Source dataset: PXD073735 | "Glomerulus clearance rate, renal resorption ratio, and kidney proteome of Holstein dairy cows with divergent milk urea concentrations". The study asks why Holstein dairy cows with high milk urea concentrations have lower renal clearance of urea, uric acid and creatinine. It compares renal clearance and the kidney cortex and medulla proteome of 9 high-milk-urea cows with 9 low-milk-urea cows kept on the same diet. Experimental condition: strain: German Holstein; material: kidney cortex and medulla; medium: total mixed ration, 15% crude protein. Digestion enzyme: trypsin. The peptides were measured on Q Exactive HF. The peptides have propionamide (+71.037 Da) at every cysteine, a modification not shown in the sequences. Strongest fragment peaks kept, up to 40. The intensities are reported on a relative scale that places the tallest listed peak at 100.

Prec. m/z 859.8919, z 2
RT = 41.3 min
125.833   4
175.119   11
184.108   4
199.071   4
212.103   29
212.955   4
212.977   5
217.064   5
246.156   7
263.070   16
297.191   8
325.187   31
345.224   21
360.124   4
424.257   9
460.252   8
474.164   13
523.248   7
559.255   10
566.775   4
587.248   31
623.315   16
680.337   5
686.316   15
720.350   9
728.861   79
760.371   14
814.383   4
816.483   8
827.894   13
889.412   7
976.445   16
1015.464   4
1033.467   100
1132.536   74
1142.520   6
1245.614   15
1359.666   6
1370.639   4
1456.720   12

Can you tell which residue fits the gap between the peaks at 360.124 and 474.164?
The step is 114.040; asparagine (N) has residue mass 114.043 and matches it.

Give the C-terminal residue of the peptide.
Arginine (R)

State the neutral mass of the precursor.
A neutral mass of 1717.769 Da follows from (m/z − 1.00728) × 2.

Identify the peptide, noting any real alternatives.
{"M(ox)DPNIVGSEHYDVAR": "firm, 99%"}

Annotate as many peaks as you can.
175.12 y1, 246.16 y2, 345.22 y3, 460.25 y4, 623.32 y5, 760.37 y6, 889.41 y7, 976.45 y8, 1033.47 y9, 1132.54 y10, 566.78 y10++, 1245.61 y11, 1359.67 y12, 680.34 y12++, 1456.72 y13, 728.86 y13++, 263.07 b2, 360.12 b3, 474.16 b4, 587.25 b5, 686.32 b6, 1015.46 y9-H2O, 720.35 y13-NH3++, 199.07 b2-CH4SO, 523.25 b5-CH4SO, 559.26 a5, 827.89 precursor-CH4SO++, 184.11 int PN-CO, 212.10 int PN, 325.19 int PNI, 424.26 int PNIV

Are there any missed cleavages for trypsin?
No missed sites.